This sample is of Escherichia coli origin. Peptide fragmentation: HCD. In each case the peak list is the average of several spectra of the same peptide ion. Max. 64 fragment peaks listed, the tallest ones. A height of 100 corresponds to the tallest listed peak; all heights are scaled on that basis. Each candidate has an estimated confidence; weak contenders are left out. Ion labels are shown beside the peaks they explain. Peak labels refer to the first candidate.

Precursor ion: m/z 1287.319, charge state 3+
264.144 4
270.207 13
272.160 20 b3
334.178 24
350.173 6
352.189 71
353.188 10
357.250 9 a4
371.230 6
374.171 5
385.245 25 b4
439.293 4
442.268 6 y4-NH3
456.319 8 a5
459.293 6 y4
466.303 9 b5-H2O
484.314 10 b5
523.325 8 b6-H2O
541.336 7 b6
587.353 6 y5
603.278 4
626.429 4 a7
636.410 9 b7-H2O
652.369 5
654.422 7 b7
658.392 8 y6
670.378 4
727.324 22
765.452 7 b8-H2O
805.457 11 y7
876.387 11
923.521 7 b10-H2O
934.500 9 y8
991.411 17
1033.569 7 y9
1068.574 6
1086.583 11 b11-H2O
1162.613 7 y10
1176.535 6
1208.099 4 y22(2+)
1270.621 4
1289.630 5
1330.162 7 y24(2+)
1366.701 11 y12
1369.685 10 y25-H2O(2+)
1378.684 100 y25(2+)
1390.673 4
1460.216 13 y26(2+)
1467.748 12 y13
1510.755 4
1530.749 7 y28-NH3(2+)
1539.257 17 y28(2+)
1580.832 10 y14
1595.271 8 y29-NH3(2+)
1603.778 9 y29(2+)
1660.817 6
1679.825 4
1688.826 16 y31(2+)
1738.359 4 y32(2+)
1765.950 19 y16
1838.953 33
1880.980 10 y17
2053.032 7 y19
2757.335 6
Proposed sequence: GTLLVGLEGTYPPFSFQGDDGKLTGFEVEFAQQLAK
How sure: 99%
PTMs: none
Molecular formula: C178H267N41O55
Theoretical neutral mass: 3858.9356 Da
Cleavages seen: 23 of 35
Protein: L-cystine-binding protein TcyJ (tcyJ, P0AEM9)
Taxon: Escherichia coli
Residues whose order the peaks leave open: G1-L3, G9-T10, P13-F14, S15-Q17, G18-D19, G21-K22, G25-F26, Q33-K36